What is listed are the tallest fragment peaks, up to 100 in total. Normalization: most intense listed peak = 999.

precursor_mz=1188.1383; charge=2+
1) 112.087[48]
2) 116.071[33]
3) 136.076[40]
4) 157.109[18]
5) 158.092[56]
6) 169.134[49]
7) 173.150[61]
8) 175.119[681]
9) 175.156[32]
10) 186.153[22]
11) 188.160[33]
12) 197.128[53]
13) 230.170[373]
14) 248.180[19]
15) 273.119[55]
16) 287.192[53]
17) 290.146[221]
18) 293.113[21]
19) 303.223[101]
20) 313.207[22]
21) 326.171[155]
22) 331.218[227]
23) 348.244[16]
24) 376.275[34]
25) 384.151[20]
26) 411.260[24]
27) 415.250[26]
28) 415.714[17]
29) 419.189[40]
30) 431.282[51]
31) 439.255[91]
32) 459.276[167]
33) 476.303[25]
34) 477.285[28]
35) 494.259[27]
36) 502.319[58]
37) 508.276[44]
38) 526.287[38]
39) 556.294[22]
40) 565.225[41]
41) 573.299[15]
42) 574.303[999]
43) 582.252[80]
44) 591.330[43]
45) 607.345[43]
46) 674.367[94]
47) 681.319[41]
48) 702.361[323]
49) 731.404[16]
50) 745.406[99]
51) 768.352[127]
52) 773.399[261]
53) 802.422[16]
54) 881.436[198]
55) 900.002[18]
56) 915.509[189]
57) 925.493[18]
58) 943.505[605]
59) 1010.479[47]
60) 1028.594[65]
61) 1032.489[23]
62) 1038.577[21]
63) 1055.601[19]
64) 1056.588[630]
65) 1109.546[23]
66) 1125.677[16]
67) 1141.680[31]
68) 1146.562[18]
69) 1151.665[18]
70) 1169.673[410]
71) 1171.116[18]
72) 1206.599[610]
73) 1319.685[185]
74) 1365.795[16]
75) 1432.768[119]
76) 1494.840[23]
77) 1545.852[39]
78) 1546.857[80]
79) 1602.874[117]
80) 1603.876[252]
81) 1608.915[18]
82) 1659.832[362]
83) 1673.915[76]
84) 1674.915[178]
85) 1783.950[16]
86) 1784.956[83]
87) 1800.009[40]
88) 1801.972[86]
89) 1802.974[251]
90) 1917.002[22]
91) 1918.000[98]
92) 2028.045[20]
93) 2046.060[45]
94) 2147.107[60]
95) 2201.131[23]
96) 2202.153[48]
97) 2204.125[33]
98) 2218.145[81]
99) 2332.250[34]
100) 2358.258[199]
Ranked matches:
#1 (+229.16)-TQDQAGLIIPVEISVYEDR - 0.99
Modified residues: a TMT 6/10/11-plex tag on the N-terminus
Molecular formula: C102[13C]4H172N25[15N]O35
Theoretical neutral mass: 2374.2583 Da
Explained intensity: 76%
Bonds covered: 18 of 18
From protein: Large ribosomal subunit protein uL11 (rplK, P0A0F1)
Protein positions: 46-64
Taxon: Staphylococcus aureus
Neutral mass: 2374.262 Da
Assignments: 112.09 -> immonium R-NH3 | 136.08 -> immonium Y | 157.11 -> y1-H2O | 158.09 -> y1-NH3 | 169.13 -> int PV-CO | 175.12 -> y1 | 197.13 -> int PV | 230.17 -> tag ion | 273.12 -> y2-NH3 | 290.15 -> y2 | 293.11 -> int YE | 303.22 -> a1 | 326.17 -> int PVE | 331.22 -> b1 | 419.19 -> y3 | 431.28 -> a2 | 439.26 -> int IPVE | 459.28 -> b2 | 526.29 -> int PVEIS | 556.29 -> b3-H2O | 565.23 -> y4-NH3 | 574.30 -> b3 | 582.25 -> y4 | 674.37 -> a4 | 681.32 -> y5 | 702.36 -> b4 | 745.41 -> a5 | 768.35 -> y6 | 773.40 -> b5 | 881.44 -> y7 | 915.51 -> a7 | 925.49 -> b7-H2O | 943.51 -> b7 | 1010.48 -> y8 | 1028.59 -> a8 | 1038.58 -> b8-H2O | 1056.59 -> b8 | 1109.55 -> y9 | 1141.68 -> a9 | 1151.67 -> b9-H2O | 1169.67 -> b9 | 1206.60 -> y10 | 1319.69 -> y11 | 1365.80 -> b11 | 1432.77 -> y12 | 1494.84 -> b12 | 1545.85 -> y13 | 1602.87 -> y14 | 1673.92 -> y15 | 1783.95 -> y16-H2O | 1784.96 -> y16-NH3 | 1801.97 -> y16 | 1917.00 -> y17 | 2028.05 -> y18-NH3

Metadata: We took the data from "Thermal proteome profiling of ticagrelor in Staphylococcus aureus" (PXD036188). Species sampled: Staphylococcus aureus. Conditions of this sample: tmt mix: ticagrelor doses and temperatures (2D thermal proteome profiling). The proteins underwent trypsin digestion. Spectra were acquired on Q Exactive.